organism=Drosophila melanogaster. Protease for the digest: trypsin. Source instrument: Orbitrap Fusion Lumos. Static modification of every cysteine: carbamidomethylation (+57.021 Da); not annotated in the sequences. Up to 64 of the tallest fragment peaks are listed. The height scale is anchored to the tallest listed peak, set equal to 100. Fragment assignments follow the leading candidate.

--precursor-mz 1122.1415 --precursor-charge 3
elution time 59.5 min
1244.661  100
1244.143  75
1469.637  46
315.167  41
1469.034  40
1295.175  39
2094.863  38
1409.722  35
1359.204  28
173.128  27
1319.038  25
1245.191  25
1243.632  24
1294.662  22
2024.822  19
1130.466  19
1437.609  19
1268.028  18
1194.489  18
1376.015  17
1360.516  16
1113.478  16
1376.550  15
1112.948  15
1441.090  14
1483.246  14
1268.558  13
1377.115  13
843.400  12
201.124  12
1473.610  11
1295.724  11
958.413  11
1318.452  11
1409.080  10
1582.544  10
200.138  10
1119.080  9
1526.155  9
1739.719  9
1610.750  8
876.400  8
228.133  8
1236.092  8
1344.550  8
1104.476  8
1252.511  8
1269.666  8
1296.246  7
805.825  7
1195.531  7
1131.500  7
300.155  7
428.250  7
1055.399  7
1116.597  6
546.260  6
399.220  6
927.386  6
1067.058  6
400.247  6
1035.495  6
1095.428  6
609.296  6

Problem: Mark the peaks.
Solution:
ion	m/z
y5	609.296
y7 +SF	843.400
y8 +D	958.413
y10 +GD	1130.466
y12 +DD	1360.516
y13 +L	1473.610
y14^2+ +H	805.825
y15 +E	1739.719
y18 +GDL	2024.822
y20^2+ +EA	1112.948
y21^2+ +Y	1194.489
y22^2+ +M[+15.9949]	1268.028
b2 +TV	201.124
b3 +N	315.167
b4 +L	428.250
b11-NH3	1252.511
a2	173.128
int. LGE	300.155

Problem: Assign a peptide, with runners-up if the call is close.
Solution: TVNLGEDTM[+15.9949]YEAGDLEHLDDGDDSFSAFER (0.99)

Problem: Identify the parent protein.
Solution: LD08056p (sip2, Q7KTL5), residues 70 to 99; the same sequence is also encoded elsewhere (other genes: 2).

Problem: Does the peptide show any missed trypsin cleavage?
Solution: The peptide contains none.

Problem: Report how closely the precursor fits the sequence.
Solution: The mass error is +0.9 ppm, as the calculated m/z is 1122.1405.

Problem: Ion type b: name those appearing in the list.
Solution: b2, b3 and b4.